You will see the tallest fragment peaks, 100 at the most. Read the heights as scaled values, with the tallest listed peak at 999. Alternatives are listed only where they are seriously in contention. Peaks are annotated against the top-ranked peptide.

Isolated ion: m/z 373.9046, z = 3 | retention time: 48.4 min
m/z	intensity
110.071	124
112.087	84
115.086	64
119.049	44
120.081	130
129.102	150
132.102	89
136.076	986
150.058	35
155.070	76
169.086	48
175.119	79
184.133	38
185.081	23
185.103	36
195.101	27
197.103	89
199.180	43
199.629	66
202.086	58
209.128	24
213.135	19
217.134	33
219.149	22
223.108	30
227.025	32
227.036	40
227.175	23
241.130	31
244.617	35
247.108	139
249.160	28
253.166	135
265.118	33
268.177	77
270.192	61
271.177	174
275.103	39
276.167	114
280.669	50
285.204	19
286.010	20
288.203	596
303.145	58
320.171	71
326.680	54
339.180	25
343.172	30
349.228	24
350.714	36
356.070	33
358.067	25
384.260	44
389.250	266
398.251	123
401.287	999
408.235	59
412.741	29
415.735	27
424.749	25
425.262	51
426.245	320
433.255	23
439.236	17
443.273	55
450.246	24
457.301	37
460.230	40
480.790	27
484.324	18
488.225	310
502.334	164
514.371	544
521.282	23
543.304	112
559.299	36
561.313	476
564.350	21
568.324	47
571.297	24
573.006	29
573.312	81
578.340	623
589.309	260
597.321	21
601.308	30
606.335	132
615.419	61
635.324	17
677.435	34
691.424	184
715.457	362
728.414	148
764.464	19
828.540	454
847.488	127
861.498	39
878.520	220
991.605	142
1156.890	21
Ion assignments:
mz,ion
112.09,imm. R-17
132.10,y1
136.08,imm. Y
199.18,int(IL-28)
213.14,b4-18^2
227.18,int(IL)
268.18,b2-17
270.19,y2-18
271.18,y2-17
285.20,b2
288.20,y2
384.26,y3-17
401.29,y3
425.26,b4-18
426.25,b4-17
443.27,b4
514.37,y4
578.34,a5
589.31,b5-17
606.34,b5
677.44,y5
764.46,y6
991.61,y8
Possible peptides:
1. KRASYILRL, 99%
Elemental formula: C51H90N16O12 | Theoretical neutral mass: 1118.6924 Da | Precursor error: -0.4 ppm | Intensity explained: 47% | Backbone bonds with an ion: 8 of 8 | Protein: Serine/threonine-protein kinase SMG1 (SMG1, Q96Q15) | Taxon: Homo sapiens

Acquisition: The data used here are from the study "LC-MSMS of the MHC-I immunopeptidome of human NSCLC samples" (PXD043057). In terms of species, the sample is from Homo sapiens. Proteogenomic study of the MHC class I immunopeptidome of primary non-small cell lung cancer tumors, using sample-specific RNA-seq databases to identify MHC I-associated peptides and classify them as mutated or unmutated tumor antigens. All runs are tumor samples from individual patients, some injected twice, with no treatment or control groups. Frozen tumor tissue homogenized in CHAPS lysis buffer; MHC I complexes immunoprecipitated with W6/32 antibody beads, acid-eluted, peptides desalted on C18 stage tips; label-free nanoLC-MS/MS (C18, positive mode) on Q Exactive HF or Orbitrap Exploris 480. Experimental condition: material: lung tumor tissue; clinical group: non-small cell lung carcinoma; extract: MHC class I immunoprecipitation (W6/32), eluted peptides. A protease was not used on the sample before the peptides were measured.